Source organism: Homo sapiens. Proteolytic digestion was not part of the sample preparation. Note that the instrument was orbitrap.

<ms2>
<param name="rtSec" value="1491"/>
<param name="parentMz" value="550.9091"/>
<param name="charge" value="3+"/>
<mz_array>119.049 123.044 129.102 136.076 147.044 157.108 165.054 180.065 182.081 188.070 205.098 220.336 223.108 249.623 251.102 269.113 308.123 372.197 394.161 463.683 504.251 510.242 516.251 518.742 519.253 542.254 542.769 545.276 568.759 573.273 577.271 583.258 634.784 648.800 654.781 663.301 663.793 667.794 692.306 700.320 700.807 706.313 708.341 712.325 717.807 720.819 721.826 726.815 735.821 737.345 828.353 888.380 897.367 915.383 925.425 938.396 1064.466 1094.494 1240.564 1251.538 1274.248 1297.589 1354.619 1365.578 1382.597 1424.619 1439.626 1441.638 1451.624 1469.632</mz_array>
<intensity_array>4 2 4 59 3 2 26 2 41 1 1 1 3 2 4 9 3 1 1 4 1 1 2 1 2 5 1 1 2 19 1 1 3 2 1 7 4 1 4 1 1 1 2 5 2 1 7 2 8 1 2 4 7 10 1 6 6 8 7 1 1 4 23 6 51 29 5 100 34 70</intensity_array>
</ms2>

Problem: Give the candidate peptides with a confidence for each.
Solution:
  RSQSGGYSDRSSGGSY, 99%

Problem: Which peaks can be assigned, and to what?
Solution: 136.076 -> imm Y, 182.081 -> y1, 249.623 -> b5-H2O 2+, 251.102 -> y2-H2O, 269.113 -> y2, 308.123 -> y3-H2O, 372.197 -> b3, 516.251 -> b5, 545.276 -> a6, 573.273 -> b6, 634.784 -> b12 2+, 654.781 -> b13-NH3 2+, 663.301 -> b13 2+, 726.815 -> b15-NH3 2+, 828.353 -> y8, 897.367 -> y9-H2O, 915.383 -> y9, 938.396 -> b9, 1094.494 -> b10, 1251.538 -> b12-NH3, 1365.578 -> b14-NH3, 1382.597 -> b14, 1441.638 -> a15, 1451.624 -> b15-H2O, 1469.632 -> b15

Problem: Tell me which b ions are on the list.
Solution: b3, b5, b6, b9, b10, b12, b13, b14 and b15.

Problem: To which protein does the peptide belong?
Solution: Cold-inducible RNA-binding protein (CIRBP, Q14011), residues 145 to 160.

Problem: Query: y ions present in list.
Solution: y1, y2, y8 and y9.

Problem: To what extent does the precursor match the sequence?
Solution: Using the theoretical m/z of 550.9083, one obtains an error of +1.5 ppm.